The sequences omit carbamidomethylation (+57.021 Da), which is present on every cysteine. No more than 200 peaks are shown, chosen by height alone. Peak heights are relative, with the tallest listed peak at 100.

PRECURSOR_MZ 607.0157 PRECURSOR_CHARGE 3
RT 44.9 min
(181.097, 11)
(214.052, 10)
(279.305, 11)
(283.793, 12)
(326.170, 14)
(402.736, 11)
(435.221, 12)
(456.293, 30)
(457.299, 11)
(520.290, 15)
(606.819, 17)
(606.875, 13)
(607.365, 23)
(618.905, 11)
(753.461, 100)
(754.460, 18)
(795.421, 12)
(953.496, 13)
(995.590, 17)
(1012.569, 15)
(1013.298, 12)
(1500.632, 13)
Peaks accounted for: 753.461 is y7; 456.293 is y4; 754.460 is y7 iso1; 995.590 is y9; 953.496 is b10; 457.299 is y4 iso1
Best candidate: AVTPSPATVELPTVPLAR, possible
Precursor neutral mass: 1818.025 Da

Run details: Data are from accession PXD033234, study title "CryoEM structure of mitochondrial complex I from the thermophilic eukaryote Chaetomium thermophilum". The sample is from Thermochaetoides thermophila. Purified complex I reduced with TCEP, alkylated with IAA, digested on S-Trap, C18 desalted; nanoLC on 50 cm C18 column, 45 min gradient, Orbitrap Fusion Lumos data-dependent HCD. Experimental condition: material: purified mitochondrial complex I. enzyme=trypsin. Instrument: Orbitrap Fusion Lumos (fragmentation by HCD).